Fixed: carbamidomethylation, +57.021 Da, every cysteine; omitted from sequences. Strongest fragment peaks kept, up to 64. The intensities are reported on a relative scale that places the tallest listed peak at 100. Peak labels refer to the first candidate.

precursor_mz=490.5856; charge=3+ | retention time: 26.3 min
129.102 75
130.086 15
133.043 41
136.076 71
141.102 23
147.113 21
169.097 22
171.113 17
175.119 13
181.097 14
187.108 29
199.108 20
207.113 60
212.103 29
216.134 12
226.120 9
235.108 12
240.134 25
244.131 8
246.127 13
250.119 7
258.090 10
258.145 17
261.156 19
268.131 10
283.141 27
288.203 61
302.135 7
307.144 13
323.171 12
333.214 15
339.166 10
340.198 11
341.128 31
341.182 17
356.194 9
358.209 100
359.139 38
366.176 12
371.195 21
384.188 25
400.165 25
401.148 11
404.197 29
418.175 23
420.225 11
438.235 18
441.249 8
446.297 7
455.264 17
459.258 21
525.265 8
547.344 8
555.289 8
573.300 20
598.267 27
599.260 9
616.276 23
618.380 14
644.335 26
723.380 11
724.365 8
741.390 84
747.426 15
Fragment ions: 129.102 is y1-H2O | 130.086 is y1-NH3 | 133.043 is imm(C(cam)) | 147.113 is y1 | 169.097 is b3-H2O^2+ | 240.134 is b2-H2O | 244.131 is y2-NH3 | 258.145 is b2 | 261.156 is y2 | 283.141 is internal PAN | 340.198 is y3-H2O | 341.128 is internal PTC-H2O | 341.182 is y3-NH3 | 358.209 is y3 | 359.139 is internal PTC | 371.195 is y7^2+ | 384.188 is internal PANT | 438.235 is b4-H2O | 441.249 is y4-H2O | 459.258 is y4 | 555.289 is y5-H2O | 573.300 is y5 | 598.267 is b5-H2O | 616.276 is b5 | 644.335 is y6 | 723.380 is y7-H2O | 724.365 is y7-NH3 | 741.390 is y7
Leading candidate: EKPTCIPANTPNK - very high, 99%
Elemental formula: C62H104N18O21S; Mass error: +0.4 ppm; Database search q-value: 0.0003; Protein: Hemin-binding protein B (hbpB, Q73L11); Location: 371-383; Organism: Treponema denticola; Measured neutral mass: 1468.735 Da; Stretches of unproven order: E1-K2, P3-C5

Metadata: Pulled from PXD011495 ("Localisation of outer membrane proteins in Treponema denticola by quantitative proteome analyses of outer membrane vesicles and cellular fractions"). The sample was obtained from Treponema denticola ATCC 35405. The sample: strain: ATCC 35405. The digesting enzyme was trypsin. The mass spectrometer used was Q Exactive, with HCD as the fragmentation method.